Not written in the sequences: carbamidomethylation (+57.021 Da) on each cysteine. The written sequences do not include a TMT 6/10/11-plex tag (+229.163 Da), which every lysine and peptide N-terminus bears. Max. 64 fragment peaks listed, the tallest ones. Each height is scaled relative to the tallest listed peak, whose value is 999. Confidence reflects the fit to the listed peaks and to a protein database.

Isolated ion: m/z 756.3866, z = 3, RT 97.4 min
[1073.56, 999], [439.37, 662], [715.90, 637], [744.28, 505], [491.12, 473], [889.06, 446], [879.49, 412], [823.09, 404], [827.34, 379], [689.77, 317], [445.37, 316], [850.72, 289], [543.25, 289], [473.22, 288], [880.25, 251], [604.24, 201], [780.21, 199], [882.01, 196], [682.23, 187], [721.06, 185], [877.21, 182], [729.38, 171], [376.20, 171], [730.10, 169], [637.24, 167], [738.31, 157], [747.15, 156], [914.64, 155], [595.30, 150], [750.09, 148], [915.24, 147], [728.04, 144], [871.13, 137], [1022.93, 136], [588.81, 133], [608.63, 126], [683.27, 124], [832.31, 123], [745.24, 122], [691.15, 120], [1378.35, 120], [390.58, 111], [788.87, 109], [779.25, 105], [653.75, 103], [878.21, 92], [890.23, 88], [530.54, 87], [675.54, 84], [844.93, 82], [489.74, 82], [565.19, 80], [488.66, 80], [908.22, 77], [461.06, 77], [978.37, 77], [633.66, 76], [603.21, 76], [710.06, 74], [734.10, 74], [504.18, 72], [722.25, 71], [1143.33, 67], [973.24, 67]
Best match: WLEEADSSSGSPTSIDK
Probability: 0.90
Modifications: only the fixed ones
Share of listed intensity explained: 29%
Source protein: POU domain, class 3, transcription factor 2 (Pou3f2, P31360)
Species: Mus musculus
Observed mass: 2266.138 Da
Order taken from the database: W1-D6, S7-G10
Marked peaks:
376.20,y_1
445.37,y_6(2+)
473.22,y_2-18
488.66,y_7(2+)
491.12,y_2
565.19,b_8-18(2+)
595.30,y_10-18(2+)
604.24,y_3 or y_10(2+)
608.63,b_9-18(2+)
637.24,b_10-18(2+)
689.77,b_11(2+)
691.15,y_4
729.38,b_12-18(2+)
738.31,b_12(2+)
788.87,b_13(2+)
832.31,b_14(2+)
889.06,b_15(2+)
973.24,b_6
1378.35,b_11

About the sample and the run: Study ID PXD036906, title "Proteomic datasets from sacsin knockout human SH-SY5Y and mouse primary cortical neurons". The analysed material came from Mus musculus. Protein digestion was performed with trypsin. Ions fragmented via CID. Expect fragment mass errors of up to 0.5 m/z.